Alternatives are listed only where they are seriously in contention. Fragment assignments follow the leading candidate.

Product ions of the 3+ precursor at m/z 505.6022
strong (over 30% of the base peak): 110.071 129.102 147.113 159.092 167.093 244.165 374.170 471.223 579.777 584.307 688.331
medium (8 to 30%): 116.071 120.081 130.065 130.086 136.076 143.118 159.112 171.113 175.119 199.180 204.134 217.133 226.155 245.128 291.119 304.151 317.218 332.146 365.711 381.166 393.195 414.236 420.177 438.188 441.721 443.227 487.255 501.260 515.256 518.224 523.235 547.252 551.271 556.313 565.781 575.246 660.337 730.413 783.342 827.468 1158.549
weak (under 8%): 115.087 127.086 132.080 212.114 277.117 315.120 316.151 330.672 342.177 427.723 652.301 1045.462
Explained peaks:
110.071,Imm-H
120.081,Imm-F
129.102,y1-H2O
130.086,y1-NH3
143.118,a1
147.113,y1
159.092,Imm-W
171.113,b1
217.133,internal-PF-CO
226.155,y2-H2O
244.165,y2
245.128,internal-PF
277.117,internal-FE
365.711,y6^2
374.170,internal-PFE
381.166,internal-GWH
393.195,b6^2
414.236,y7^2
441.721,b7^2
471.223,internal-PPFE
487.255,internal-PFEI
515.256,b8^2
518.224,internal-GWHH
551.271,b4
579.777,b9^2
584.307,internal-PPFEI
660.337,a5
688.331,b5
730.413,y6
827.468,y7
1158.549,b9
Sequences that fit:
1. [Carbamidomethyl]-LGWHHPPFEIPK | 60%
2. LGWH[Carbamidomethyl]HPPFEIPK | 10%
Neutral mass: 1513.785 Da

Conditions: Source organism: Escherichia coli. The peptides result from digestion with trypsin. How were the spectra acquired? On Q Exactive, using HCD.